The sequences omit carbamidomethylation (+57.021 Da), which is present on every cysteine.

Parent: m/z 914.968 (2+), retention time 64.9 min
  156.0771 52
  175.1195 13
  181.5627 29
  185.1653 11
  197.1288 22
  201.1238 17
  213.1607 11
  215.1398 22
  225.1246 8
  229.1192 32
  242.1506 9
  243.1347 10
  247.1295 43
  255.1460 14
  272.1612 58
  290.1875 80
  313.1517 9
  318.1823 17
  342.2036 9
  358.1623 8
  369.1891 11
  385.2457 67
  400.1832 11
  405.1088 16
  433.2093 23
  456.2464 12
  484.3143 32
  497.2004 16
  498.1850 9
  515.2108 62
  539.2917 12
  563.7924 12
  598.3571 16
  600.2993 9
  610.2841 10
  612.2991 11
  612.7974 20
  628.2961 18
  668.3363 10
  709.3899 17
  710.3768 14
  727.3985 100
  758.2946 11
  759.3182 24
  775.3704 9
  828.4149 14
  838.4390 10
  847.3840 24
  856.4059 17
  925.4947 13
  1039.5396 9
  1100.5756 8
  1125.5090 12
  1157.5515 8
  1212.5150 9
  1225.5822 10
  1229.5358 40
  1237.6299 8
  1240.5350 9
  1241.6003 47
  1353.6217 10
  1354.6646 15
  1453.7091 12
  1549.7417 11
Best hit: TK[Acetyl]LVNEPTNSDIVELD
Probability: 0.55
Lower-ranked matches: [Acetyl]-TKLVNEPTNSDIVELD, 0.45
Localization is not certain.
Measured neutral mass: 1827.921 Da
Fragment matches (best match):
  156.0771 52 "unassigned"
  175.1195 13 "unassigned"
  181.5627 29 "unassigned"
  185.1653 11 "unassigned"
  197.1288 22 "unassigned"
  201.1238 17 "unassigned"
  213.1607 11 "unassigned"
  215.1398 22 "unassigned"
  225.1246 8 "unassigned"
  229.1192 32 "y2-18"
  242.1506 9 "unassigned"
  243.1347 10 "unassigned"
  247.1295 43 "y2"
  255.1460 14 "unassigned"
  272.1612 58 "b2"
  290.1875 80 "unassigned"
  313.1517 9 "int PTN"
  318.1823 17 "unassigned"
  342.2036 9 "int IVE"
  358.1623 8 "y3-18"
  369.1891 11 "unassigned"
  385.2457 67 "b3"
  400.1832 11 "int PTNS"
  405.1088 16 "unassigned"
  433.2093 23 "unassigned"
  456.2464 12 "int LVNE"
  484.3143 32 "b4"
  497.2004 16 "unassigned"
  498.1850 9 "unassigned"
  515.2108 62 "int PTNSD"
  539.2917 12 "unassigned"
  563.7924 12 "b10^2+"
  598.3571 16 "b5"
  600.2993 9 "unassigned"
  610.2841 10 "unassigned"
  612.2991 11 "b11-18^2+"
  612.7974 20 "b11-17^2+"
  628.2961 18 "int PTNSDI"
  668.3363 10 "unassigned"
  709.3899 17 "b6-18"
  710.3768 14 "b6-17"
  727.3985 100 "b6"
  758.2946 11 "unassigned"
  759.3182 24 "unassigned"
  775.3704 9 "unassigned"
  828.4149 14 "unassigned"
  838.4390 10 "unassigned"
  847.3840 24 "unassigned"
  856.4059 17 "unassigned"
  925.4947 13 "b8"
  1039.5396 9 "b9"
  1100.5756 8 "unassigned"
  1125.5090 12 "unassigned"
  1157.5515 8 "unassigned"
  1212.5150 9 "unassigned"
  1225.5822 10 "unassigned"
  1229.5358 40 "unassigned"
  1237.6299 8 "unassigned"
  1240.5350 9 "unassigned"
  1241.6003 47 "b11"
  1353.6217 10 "unassigned"
  1354.6646 15 "unassigned"
  1453.7091 12 "unassigned"
  1549.7417 11 "unassigned"

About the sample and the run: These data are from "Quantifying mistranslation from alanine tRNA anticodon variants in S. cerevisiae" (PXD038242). The sample was taken from Saccharomyces cerevisiae. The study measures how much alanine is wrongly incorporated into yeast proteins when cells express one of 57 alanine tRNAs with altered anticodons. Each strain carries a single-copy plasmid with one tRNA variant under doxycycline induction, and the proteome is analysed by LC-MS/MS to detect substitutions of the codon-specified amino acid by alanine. Sample conditions: material: cells; medium: medium lacking leucine and uracil. Enzyme used for proteolysis: trypsin. Data were collected with HCD fragmentation on Orbitrap Eclipse.